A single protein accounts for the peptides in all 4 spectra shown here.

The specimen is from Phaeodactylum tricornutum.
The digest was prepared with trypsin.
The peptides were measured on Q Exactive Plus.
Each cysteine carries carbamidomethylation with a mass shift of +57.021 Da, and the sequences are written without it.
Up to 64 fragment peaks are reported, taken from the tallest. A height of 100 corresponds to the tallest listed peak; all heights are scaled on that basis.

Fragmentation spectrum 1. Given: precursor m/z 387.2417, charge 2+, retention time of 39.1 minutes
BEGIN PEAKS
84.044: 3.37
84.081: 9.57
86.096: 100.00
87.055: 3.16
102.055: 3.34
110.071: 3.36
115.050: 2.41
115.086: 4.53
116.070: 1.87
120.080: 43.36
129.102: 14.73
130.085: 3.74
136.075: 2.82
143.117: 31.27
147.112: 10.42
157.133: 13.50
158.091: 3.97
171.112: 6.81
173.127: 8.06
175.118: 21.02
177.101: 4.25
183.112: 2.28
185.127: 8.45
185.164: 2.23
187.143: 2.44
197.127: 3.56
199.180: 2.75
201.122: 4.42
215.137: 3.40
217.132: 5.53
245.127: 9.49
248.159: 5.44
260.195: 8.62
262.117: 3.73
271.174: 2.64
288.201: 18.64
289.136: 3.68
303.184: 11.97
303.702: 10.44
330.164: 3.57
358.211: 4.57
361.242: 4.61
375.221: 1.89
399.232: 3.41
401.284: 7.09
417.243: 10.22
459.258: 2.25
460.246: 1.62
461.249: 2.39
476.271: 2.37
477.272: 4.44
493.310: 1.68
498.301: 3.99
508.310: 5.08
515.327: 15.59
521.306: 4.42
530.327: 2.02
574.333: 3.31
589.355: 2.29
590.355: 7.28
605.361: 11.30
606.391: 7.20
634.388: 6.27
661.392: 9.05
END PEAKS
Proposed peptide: LALTDLK - strong, 90% or ALLLDTK - very weak, 5%
Ion assignments for the first candidate: 86.096 immonium L/I, 129.102 y1-H2O, 157.133 a2, 147.112 y1, 84.081 immonium K-NH3, 260.195 y2, 185.127 b2, 130.085 y1-NH3, 330.164 internal LTD, 476.271 y4, 589.355 y5, 375.221 y3

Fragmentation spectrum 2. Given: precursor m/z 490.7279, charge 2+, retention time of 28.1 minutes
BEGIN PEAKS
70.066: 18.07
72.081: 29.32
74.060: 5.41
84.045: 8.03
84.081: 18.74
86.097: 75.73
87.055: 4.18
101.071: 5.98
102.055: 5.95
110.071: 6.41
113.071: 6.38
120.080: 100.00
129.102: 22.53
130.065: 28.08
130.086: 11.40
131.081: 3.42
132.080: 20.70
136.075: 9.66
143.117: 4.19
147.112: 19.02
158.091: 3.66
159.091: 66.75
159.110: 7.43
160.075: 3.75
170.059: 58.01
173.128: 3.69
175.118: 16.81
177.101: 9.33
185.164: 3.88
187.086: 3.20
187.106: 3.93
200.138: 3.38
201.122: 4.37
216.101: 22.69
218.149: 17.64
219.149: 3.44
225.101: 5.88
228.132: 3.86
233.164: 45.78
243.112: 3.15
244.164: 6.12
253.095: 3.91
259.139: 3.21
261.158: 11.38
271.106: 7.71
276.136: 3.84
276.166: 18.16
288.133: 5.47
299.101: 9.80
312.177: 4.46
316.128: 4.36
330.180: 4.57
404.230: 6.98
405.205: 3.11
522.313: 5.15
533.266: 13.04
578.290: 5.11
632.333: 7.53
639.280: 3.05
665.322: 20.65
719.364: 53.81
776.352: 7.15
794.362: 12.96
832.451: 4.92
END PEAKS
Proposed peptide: WESSSWAK - very strong, 99%
Ion assignments: 159.091 immonium W, 129.102 y1-H2O, 665.322 y6, 147.112 y1, 84.081 immonium K-NH3, 218.149 y2, 794.362 y7, 130.086 y1-NH3, 84.045 immonium E-H2O, 776.352 y7-H2O, 404.230 y3, 102.055 immonium E, 288.133 a2, 578.290 y5, 201.122 y2-NH3, 316.128 b2, 200.138 y2-H2O
Probable co-eluting peptide: FLSVQETR, charge 2, m/z 490.26; its peaks: 175.118 y1, 261.158 b2, 276.166 y2, 405.205 y3, 533.266 y4, 632.333 y5, 719.364 y6, 832.451 y7

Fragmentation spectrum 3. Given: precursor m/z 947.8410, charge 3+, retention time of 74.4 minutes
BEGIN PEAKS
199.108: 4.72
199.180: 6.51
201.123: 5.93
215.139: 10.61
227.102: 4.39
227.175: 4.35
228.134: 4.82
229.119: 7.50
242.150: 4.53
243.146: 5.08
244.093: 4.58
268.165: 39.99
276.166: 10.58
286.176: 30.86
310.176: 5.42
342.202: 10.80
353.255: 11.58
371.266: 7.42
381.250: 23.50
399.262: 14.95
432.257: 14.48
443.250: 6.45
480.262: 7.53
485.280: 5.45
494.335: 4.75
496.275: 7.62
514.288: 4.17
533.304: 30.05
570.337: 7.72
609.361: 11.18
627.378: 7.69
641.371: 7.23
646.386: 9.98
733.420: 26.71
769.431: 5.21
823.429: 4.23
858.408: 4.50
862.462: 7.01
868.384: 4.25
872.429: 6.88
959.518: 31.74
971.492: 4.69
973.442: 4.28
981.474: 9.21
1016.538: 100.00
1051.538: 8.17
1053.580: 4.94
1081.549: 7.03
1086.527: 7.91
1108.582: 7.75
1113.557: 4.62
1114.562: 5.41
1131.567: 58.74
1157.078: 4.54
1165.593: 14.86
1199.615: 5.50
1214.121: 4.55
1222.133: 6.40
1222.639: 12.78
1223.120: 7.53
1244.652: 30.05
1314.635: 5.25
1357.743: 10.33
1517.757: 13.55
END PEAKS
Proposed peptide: LATIIDIVDQNKCLIDGPESITGVTR - very strong, 99%
Ion assignments: 1016.538 y10, 1131.567 y11, 268.165 b3-H2O, 959.518 y9, 286.176 b3, 533.304 y5, 1244.652 y12, 733.420 y7, 381.250 b4-H2O, 399.262 b4, 1165.593 y21²⁺, 432.257 y4, 1517.757 y14, 1222.639 y22²⁺ isotope, 609.361 b6-H2O, 342.202 internal IID, 215.139 internal TI, 276.166 y2, 1357.743 y13, 646.386 y6, 1051.538 y19²⁺, 627.378 b6, 480.262 y9²⁺, 229.119 internal ID, 371.266 a4, 862.462 y8, 199.180 internal II-CO, 443.250 internal TIID, 1222.133 y22²⁺, 201.123 internal SI, 1114.562 y11-H2O isotope, 243.146 internal NK, 494.335 b5-H2O, 199.108 internal PE-CO, 1113.557 y11-H2O, 244.093 internal DQ, 1157.078 y21-NH3²⁺, 227.102 internal PE, 227.175 internal II, 823.429 y15²⁺

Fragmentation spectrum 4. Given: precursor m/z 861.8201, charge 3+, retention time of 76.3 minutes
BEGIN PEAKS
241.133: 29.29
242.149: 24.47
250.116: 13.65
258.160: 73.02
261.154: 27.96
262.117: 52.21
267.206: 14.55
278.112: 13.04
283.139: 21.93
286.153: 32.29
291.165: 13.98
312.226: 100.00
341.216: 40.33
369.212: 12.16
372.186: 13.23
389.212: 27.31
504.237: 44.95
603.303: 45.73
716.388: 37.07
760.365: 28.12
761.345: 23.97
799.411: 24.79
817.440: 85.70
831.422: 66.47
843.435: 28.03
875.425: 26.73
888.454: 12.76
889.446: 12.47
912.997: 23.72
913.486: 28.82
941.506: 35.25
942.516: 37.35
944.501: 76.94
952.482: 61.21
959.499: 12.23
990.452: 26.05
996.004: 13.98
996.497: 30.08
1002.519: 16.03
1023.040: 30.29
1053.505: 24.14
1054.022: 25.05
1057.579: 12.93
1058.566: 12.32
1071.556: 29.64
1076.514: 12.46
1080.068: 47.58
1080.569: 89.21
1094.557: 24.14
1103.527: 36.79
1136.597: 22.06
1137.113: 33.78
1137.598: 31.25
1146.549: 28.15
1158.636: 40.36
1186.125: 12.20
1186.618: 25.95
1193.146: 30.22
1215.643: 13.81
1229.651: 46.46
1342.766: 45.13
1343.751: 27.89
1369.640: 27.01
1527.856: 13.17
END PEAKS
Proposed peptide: VVLINYGPEAGKLATIIDIVDQNK - very strong, 99%
Ion assignments: 312.226 b3, 1080.569 y20²⁺ isotope, 944.501 y8, 831.422 y7, 1080.068 y20²⁺, 1229.651 y11, 603.303 y5, 1342.766 y12, 504.237 y4, 1158.636 y10, 341.216 internal LIN, 716.388 y6, 941.506 y18²⁺, 1023.040 y19²⁺, 1193.146 y22²⁺, 1071.556 y20-NH3²⁺, 261.154 y2, 389.212 y3, 912.997 y17²⁺, 1136.597 y21²⁺, 372.186 y3-NH3, 1527.856 y14, 1057.579 y9

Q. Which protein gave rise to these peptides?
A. Large ribosomal subunit protein eL14 domain-containing protein (PTTT1_LOCUS45614, A0A8J9SEM6).

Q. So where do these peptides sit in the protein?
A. VVLINYGPEAGKLATIIDIVDQNK (12-35), LATIIDIVDQNKCLIDGPESITGVTR (24-49), LALTDLK (57-63), WESSSWAK (88-95).

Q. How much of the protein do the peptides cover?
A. Together they cover 53 out of 133 residues (40%).